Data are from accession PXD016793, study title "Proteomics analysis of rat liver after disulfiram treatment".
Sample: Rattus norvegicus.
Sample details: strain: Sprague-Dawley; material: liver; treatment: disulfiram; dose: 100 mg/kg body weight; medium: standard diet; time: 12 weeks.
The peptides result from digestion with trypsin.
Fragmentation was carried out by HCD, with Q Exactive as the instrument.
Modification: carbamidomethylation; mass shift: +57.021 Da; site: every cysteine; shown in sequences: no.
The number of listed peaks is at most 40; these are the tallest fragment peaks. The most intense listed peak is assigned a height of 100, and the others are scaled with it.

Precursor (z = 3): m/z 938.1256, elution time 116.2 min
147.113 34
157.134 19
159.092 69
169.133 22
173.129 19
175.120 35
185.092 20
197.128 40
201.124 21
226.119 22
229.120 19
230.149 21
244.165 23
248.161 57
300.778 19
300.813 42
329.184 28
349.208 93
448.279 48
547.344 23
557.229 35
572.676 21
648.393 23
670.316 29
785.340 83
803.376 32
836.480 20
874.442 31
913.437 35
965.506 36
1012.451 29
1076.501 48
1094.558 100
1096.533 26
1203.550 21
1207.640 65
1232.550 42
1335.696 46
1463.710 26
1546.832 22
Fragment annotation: 147.113 [y1 +K], 248.161 [y2 +T], 349.208 [y3 +T], 448.279 [y4 +V], 547.344 [y5 +V], 648.393 [y6 +T], 836.480 [y8 +ST], 965.506 [y9 +E], 1094.558 [y10 +E], 1207.640 [y11 +I], 1335.696 [y12 +Q], 557.229 [b4], 670.316 [b5 +L], 785.340 [b6 +D], 913.437 [b7 +K], 1076.501 [b8 +Y], 803.376 [b12^2], 230.149 [y2-18], 173.129 [internal TV-28], 201.124 [internal TV], 229.120 [internal LD], 159.092 [immonium W]
First choice: [Formyl]-NREELDKYWSQQIEESTTVVTTK
How sure: 0.85
Also possible: other 0.15
Modified residues: formylation on the N-terminus | Elemental formula: C121H190N32O45 | Calculated monoisotopic mass: 2811.3563 Da | Precursor error: -0.5 ppm | Explained intensity: 66% | Backbone bonds with an ion: 16 of 22 | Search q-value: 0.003 | Source protein: Keratin, type I cytoskeletal 18 (Krt18, Q5BJY9) | Location: 256-278 | Measured neutral mass: 2811.355 Da